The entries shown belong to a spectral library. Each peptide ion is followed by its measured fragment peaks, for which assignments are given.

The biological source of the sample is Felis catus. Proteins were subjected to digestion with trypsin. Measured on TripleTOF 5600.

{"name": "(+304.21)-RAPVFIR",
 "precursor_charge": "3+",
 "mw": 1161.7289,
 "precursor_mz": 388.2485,
 "m_z": [112.087, 139.086, 141.100, 143.104, 145.104, 158.081, 160.088, 161.111, 162.094, 163.098, 163.119, 169.132, 172.113, 175.119, 197.134, 201.186, 203.183, 219.195, 221.195, 231.187, 233.165, 261.165, 267.003, 288.207, 302.173, 304.223, 305.207, 315.178, 322.234, 344.203, 347.250, 350.238, 355.062, 371.210, 418.245, 435.260, 435.285, 444.279, 444.298, 461.312, 487.325, 515.312, 515.327, 515.346, 517.331, 534.343, 615.371, 629.403, 629.416, 631.382, 631.409, 683.449, 685.395, 700.468, 700.473, 702.431, 712.435, 728.456, 728.467, 729.428, 775.500, 799.491, 841.490, 847.556],
 "RelativeIntensity": [258, 258, 234, 589, 226, 451, 355, 267, 677, 677, 290, 374, 234, 999, 322, 493, 194, 451, 235, 202, 290, 291, 267, 193, 138, 290, 870, 355, 355, 291, 355, 138, 170, 138, 363, 258, 290, 709, 548, 580, 331, 516, 355, 129, 161, 481, 138, 114, 226, 492, 451, 170, 114, 548, 557, 290, 170, 275, 452, 161, 363, 130, 129, 194],
 "label": ["R-NH3 immonium", "", "", "", "", "", "", "", "", "", "", "", "", "y1", "", "", "", "", "", "", "", "", "", "y2", "", "", "", "", "", "", "", "", "", "", "y3-NH3", "", "", "", "", "b1", "", "", "b2-NH3", "", "", "y4", "", "b3", "", "y5", "", "", "y6-NH3", "", "a4", "y6", "", "", "b4", "", "", "", "", ""]}
Chance of being right: 99%

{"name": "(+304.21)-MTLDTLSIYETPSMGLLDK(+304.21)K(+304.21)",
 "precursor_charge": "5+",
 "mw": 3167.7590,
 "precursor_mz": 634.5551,
 "m_z": [110.072, 130.060, 136.076, 141.093, 143.110, 145.107, 163.110, 167.085, 173.130, 185.097, 187.145, 201.124, 201.184, 203.186, 205.192, 213.087, 217.084, 219.195, 221.194, 223.204, 229.120, 259.100, 265.122, 293.111, 305.199, 305.211, 376.157, 399.193, 408.255, 418.291, 436.236, 436.258, 440.283, 442.305, 451.291, 451.319, 452.254, 458.236, 519.298, 537.289, 548.359, 565.356, 579.418, 641.412, 650.379, 694.445, 750.461, 765.381, 765.415, 807.535, 822.431, 838.462, 848.428, 848.466, 866.460, 998.655, 1048.542, 1048.585, 1066.550, 1103.542, 1104.536, 1111.704, 1292.741, 1596.947],
 "RelativeIntensity": [204, 184, 745, 240, 204, 408, 173, 183, 275, 204, 220, 251, 951, 576, 330, 188, 193, 538, 257, 228, 233, 253, 321, 235, 223, 317, 173, 173, 183, 282, 461, 320, 173, 235, 235, 651, 197, 220, 378, 377, 255, 271, 204, 173, 535, 173, 201, 253, 999, 323, 173, 228, 173, 550, 474, 204, 502, 298, 236, 173, 245, 173, 177, 251],
 "label": ["", "", "Y immonium", "", "", "", "", "", "", "", "", "", "", "", "", "", "", "", "", "", "", "", "", "", "", "tag ion", "", "", "a1", "", "", "b1", "", "y2 2+", "", "y1", "", "", "b2-H2O", "", "", "", "", "y6 2+", "b3", "", "y8 2+", "", "b4", "", "", "a5", "", "b5-H2O", "b5", "y3", "", "b7-H2O", "", "", "", "", "", "y9"]}
Chance of being right: 99%

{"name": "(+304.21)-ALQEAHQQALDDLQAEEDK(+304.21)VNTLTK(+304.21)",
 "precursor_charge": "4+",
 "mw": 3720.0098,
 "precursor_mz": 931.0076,
 "m_z": [110.072, 139.084, 141.094, 147.108, 149.117, 155.087, 157.096, 203.181, 205.189, 221.194, 223.196, 223.207, 266.125, 305.204, 329.162, 344.150, 376.243, 405.379, 415.183, 451.304, 451.327, 461.336, 489.312, 489.335, 506.351, 541.808, 552.364, 589.403, 605.827, 617.378, 617.413, 665.427, 665.452, 706.444, 718.432, 745.434, 746.417, 746.445, 766.497, 778.393, 789.461, 812.919, 817.437, 817.472, 817.496, 880.514, 880.560, 906.461, 926.525, 926.533, 928.538, 954.515, 971.530, 971.572, 977.544, 979.600, 979.620, 1082.571, 1099.598, 1263.694, 1281.682, 1394.754, 1509.773, 1624.789],
 "RelativeIntensity": [670, 155, 296, 194, 254, 165, 136, 578, 509, 539, 273, 214, 233, 247, 129, 136, 824, 170, 136, 371, 214, 119, 265, 243, 122, 254, 409, 136, 509, 478, 168, 158, 228, 155, 223, 145, 675, 696, 193, 136, 184, 267, 635, 999, 353, 243, 173, 119, 236, 262, 126, 874, 203, 214, 138, 148, 148, 322, 139, 122, 361, 138, 153, 333],
 "label": ["H immonium", "", "", "", "", "", "", "", "", "", "", "", "int(HQ)", "", "", "", "b1", "", "int(ALDD)", "", "y1", "a2", "", "b2", "", "b7 2+", "y2", "a3", "b8 2+", "", "", "", "y3", "", "", "", "", "b4", "y4", "", "", "b12 2+", "", "b5", "", "", "", "", "p-H2O 4+", "a6", "y11 2+", "b6", "", "", "", "y6", "", "b7", "", "b9-H2O", "b9", "b10", "b11", ""]}
Chance of being right: 99%

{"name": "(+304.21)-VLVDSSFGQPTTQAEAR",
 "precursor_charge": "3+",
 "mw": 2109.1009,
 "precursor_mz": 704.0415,
 "m_z": [136.074, 141.090, 143.099, 143.111, 145.104, 158.093, 163.100, 175.118, 201.182, 205.187, 219.194, 223.200, 246.156, 289.133, 305.207, 376.289, 404.280, 406.259, 419.246, 420.234, 446.227, 451.308, 451.330, 468.279, 517.338, 517.365, 534.265, 574.303, 616.430, 616.448, 673.382, 675.324, 675.356, 691.389, 731.426, 731.467, 732.359, 734.365, 743.387, 753.326, 776.395, 800.478, 829.442, 855.443, 873.432, 873.447, 873.472, 874.423, 887.492, 887.519, 887.553, 961.458, 984.473, 988.488, 1041.508, 1058.529, 1084.490, 1102.480, 1102.499, 1102.522, 1102.566, 1258.607, 1259.616, 1406.735],
 "RelativeIntensity": [183, 128, 129, 156, 186, 133, 155, 405, 340, 128, 219, 167, 223, 124, 308, 121, 999, 149, 359, 137, 174, 288, 259, 126, 185, 744, 138, 137, 315, 137, 165, 140, 166, 131, 128, 278, 121, 273, 130, 204, 331, 155, 192, 458, 841, 128, 823, 192, 238, 276, 128, 195, 140, 274, 191, 192, 122, 147, 332, 591, 397, 133, 154, 285],
 "label": ["", "", "", "", "", "y1-NH3", "", "y1", "", "", "", "", "y2", "", "", "a1", "b1", "", "", "", "", "", "", "", "", "b2", "", "y5", "b3", "", "", "", "", "", "", "b4", "", "", "", "", "y7", "b5-H2O", "", "y8-H2O", "", "y8", "", "", "", "b6-H2O", "", "", "y9-NH3", "", "y10-NH3", "y10", "", "", "", "", "", "", "", ""]}
Chance of being right: 99%

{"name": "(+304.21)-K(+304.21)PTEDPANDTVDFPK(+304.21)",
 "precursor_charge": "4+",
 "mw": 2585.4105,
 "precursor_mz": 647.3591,
 "m_z": [110.070, 136.074, 141.096, 143.100, 143.110, 145.108, 147.109, 149.118, 157.098, 163.098, 175.115, 201.116, 201.182, 201.192, 203.182, 205.186, 209.100, 215.111, 219.190, 221.194, 223.200, 305.210, 313.109, 323.214, 376.232, 376.246, 377.239, 398.168, 420.238, 443.172, 451.311, 517.321, 530.356, 545.337, 548.359, 548.375, 590.339, 590.382, 599.390, 601.328, 643.416, 644.403, 713.298, 737.501, 737.509, 737.542, 744.435, 810.436, 810.468, 830.436, 840.336, 855.500, 858.483, 858.517, 859.488, 872.511, 875.487, 1063.656, 1064.637, 1179.652, 1348.755, 1461.835, 1576.841, 1891.981],
 "RelativeIntensity": [484, 121, 273, 197, 185, 207, 229, 142, 120, 130, 120, 166, 449, 153, 382, 209, 163, 144, 419, 233, 299, 445, 120, 218, 142, 328, 174, 234, 196, 130, 681, 134, 132, 134, 999, 647, 493, 131, 147, 123, 120, 199, 153, 415, 533, 218, 164, 174, 185, 177, 177, 126, 163, 294, 186, 177, 207, 141, 139, 155, 180, 152, 275, 166],
 "label": ["", "", "", "", "", "", "", "", "", "", "", "", "", "", "", "", "", "", "", "", "", "tag ion", "", "", "", "", "", "int(DPAN)", "", "", "y1", "", "y2-H2O", "", "", "y2", "b5 2+", "", "", "", "", "", "", "", "b1", "", "", "", "y4", "b10-H2O 2+", "", "", "", "", "", "", "", "", "b4", "", "", "b8", "b9", "b12"]}
Chance of being right: 99%